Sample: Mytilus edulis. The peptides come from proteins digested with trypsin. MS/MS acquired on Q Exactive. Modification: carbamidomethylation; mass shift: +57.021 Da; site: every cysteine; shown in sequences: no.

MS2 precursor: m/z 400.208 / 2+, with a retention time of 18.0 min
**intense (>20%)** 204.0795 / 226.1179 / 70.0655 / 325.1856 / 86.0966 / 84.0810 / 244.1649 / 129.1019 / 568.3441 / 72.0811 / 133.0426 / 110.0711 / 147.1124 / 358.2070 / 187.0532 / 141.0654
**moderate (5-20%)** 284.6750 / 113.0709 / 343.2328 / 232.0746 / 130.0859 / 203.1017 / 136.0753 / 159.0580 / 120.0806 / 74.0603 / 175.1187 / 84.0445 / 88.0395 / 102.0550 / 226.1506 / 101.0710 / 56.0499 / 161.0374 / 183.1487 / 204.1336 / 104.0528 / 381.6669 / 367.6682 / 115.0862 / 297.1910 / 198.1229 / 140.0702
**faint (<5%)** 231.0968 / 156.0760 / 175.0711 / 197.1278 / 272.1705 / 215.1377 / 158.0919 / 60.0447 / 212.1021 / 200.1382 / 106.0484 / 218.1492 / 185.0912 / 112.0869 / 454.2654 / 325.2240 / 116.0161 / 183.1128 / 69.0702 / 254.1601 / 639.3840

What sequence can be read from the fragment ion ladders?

The precursor appears at m/z 400.208 with charge 2+; its neutral mass is 798.401 Da.

y series (read from the C-terminus; start 19.018, water plus a proton):
y1 147.1124: +128.0946 = K
y2 244.1649: +97.0525 = P
y3 343.2328: +99.0679 = V
y5 568.3441: +225.1113 = possibly P + Q (order not shown)
y6 639.3840: +71.0399 = A
From the final y ion to the full peptide (MH+): 160.02 = C(+57.02)

That gives CA{225.1113}VPK; these steps do not settle the rest.

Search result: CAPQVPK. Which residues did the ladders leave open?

- PQ: calculated 225.111, observed 225.1113
The peptide's calculated mass is 798.406 Da.

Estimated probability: 99%
Peak annotations:
* 147.1124 = y_1
* 244.1649 = y_2
* 343.2328 = y_3
* 568.3441 = y_5
* 284.6750 = y_5++
* 639.3840 = y_6
* 232.0746 = b_2
* 129.1019 = y_1-H2O
* 130.0859 = y_1-NH3
* 325.2240 = y_3-H2O
* 454.2654 = y_4-NH3
* 133.0426 = a_1
* 204.0795 = a_2
* 325.1856 = int PQV
* 70.0655 = Imm-P
* 72.0811 = Imm-V
* 84.0445 = Imm-Q-NH3
* 84.0810 = Imm-K-NH3
* 101.0710 = Imm-Q